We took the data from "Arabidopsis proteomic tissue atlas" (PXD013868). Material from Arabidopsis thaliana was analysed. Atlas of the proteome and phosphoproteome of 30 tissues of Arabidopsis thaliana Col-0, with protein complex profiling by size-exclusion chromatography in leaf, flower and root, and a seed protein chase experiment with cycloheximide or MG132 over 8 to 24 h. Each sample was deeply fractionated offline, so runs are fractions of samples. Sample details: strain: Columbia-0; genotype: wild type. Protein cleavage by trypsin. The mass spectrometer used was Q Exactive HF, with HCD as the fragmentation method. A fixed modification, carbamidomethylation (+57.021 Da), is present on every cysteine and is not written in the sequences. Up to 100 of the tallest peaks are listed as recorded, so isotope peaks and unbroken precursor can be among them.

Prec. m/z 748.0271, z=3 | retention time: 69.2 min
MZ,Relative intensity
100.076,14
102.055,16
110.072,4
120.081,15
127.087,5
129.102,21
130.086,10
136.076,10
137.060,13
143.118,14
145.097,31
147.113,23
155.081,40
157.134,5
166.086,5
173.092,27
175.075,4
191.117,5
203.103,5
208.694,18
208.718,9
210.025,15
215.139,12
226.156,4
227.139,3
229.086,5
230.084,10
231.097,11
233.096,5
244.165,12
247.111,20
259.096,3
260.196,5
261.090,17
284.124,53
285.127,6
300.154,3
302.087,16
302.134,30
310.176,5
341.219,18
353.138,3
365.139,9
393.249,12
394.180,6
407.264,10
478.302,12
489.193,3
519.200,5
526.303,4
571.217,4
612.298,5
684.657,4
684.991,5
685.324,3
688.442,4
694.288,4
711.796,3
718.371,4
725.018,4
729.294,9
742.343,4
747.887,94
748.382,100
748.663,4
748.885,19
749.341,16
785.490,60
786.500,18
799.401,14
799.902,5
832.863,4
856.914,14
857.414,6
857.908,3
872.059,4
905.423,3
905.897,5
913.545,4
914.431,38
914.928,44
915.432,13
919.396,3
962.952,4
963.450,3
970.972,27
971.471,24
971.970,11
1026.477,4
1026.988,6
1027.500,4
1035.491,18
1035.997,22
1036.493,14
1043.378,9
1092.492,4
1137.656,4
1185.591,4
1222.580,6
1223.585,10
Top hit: ATEIDDYCHSHQPPIAFIK [0.99]
Calculated monoisotopic mass: 2241.0525 Da | Share of listed intensity explained: 55% | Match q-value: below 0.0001 | Precursor neutral mass: 2241.059 Da | Residues the ladder does not order: A1-T2, Y7-H9, S10-H11, P14-I15
Marked peaks:
102.055: Imm-E
110.072: Imm-H
120.081: Imm-F
129.102: y1-18
130.086: y1-17
136.076: Imm-Y
145.097: a2
147.113: y1
155.081: b2-18
173.092: b2
203.103: int. TE-28
231.097: int. TE
260.196: y2
284.124: b3-18
285.127: b3-18 13C
302.134: b3
393.249: y7^2
407.264: y3
478.302: y4
526.303: int. PPIAF
688.442: y6
729.294: b12^2
742.343: precursor-17^3
785.490: y7
786.500: y7 13C
799.401: y13^2
799.902: y13^2 13C
856.914: y14^2
857.414: y14^2 13C
857.908: y14^2 13C2
905.423: y15-18^2
913.545: y8
914.431: y15^2
914.928: y15^2 13C
915.432: y15^2 13C2
970.972: y16^2
971.471: y16^2 13C
971.970: y16^2 13C2
1026.477: y17-18^2
1026.988: y17-17^2
1035.491: y17^2
1035.997: y17^2 13C
1036.493: y17^2 13C2
1137.656: y10